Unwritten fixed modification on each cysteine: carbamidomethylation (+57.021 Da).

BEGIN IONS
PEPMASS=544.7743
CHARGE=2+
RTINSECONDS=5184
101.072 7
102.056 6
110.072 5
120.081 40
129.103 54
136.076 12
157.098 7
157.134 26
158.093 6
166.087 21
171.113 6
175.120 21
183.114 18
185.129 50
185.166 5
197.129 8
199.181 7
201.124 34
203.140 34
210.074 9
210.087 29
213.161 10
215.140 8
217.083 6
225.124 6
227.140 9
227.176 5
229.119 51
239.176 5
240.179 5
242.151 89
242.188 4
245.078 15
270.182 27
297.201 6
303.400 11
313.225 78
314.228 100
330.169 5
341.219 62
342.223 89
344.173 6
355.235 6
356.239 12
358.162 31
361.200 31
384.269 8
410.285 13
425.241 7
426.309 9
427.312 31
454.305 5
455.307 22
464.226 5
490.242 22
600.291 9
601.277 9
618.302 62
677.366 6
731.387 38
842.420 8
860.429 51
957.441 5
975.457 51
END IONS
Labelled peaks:
ion	m/z
y1	175.120
y2	361.200
y3	490.242
y4	618.302
y5	731.387
y6	860.429
y7	975.457
b2	229.119
b3	358.162
y1-NH3	158.093
y2-NH3	344.173
y4-H2O	600.291
y4-NH3	601.277
y6-H2O	842.420
y7-H2O	957.441
a2	201.124
a3	330.169
Q immonium	101.072
E immonium	102.056
First choice: LDEIQEWR (99%)
Modifications: none
Elemental formula: C48H73N13O16
Monoisotopic mass: 1087.5298 Da
Mass error: +3.9 ppm
Backbone bonds with an ion: 7 of 7
Source protein: 5-hydroxyisourate hydrolase (anon-AE003828.1, A1Z8C9)
Protein positions: 29-36
Protein's organism: Drosophila melanogaster

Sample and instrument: The sample was prepared from Drosophila melanogaster. Enzyme used for proteolysis: trypsin. For these spectra the fragmentation method was HCD.